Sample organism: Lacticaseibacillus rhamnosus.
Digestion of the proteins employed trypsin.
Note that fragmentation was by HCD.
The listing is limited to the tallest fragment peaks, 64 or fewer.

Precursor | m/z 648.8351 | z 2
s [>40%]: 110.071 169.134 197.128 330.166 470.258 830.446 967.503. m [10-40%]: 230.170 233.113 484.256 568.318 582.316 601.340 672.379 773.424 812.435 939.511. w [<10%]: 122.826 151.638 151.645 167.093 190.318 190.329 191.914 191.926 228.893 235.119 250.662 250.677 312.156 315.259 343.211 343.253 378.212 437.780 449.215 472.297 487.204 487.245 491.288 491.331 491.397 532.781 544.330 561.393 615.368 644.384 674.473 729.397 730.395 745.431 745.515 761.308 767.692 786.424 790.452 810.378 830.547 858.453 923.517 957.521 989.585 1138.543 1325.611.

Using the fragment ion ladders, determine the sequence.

From precursor m/z 648.8351 and charge 2+, the neutral mass comes to 1295.656 Da.

The b-ion series, read from the N-terminus, with a start of 1.007 (one proton):
b1 343.253: +342.246 = L/I with the terminal +229.16
b2 472.297: +129.044 = E
b3 601.340: +129.043 = E
b4 672.379: +71.039 = A
b5 773.424: +101.045 = T
b6 830.446: +57.022 = G
b7 967.503: +137.057 = H
What remains between the final b ion and the whole peptide (MH+, less water)? 311.15 = a gap of unknown composition

What the steps support is (tmt)-LEEATGH<311.15>; they leave the rest open. I and L are not distinguished.

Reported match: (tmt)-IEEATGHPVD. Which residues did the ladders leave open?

Gap 311.15 -> PVD (311.148)
Calculated mass 1295.656 Da; observed 1295.656 Da.

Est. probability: 0.99
Peak assignments:
y2 +VD	233.113
y3 +P	330.166
b1 +(tmt)-I	343.253
b2 +E	472.297
b3 +E	601.340
b4 +A	672.379
b5 +T	773.424
b6 +G	830.446
b7 +H	967.503
b7^2	484.256
b8^2 +P	532.781
b9^2 +V	582.316
y3-H2O	312.156
y4-H2O	449.215
b6-H2O	812.435
a1	315.259
a4	644.384
a5	745.431
a7	939.511
int(PV-CO)	169.134
int(PV)	197.128
int(HP)	235.119
immonium H	110.071
whole tag	230.170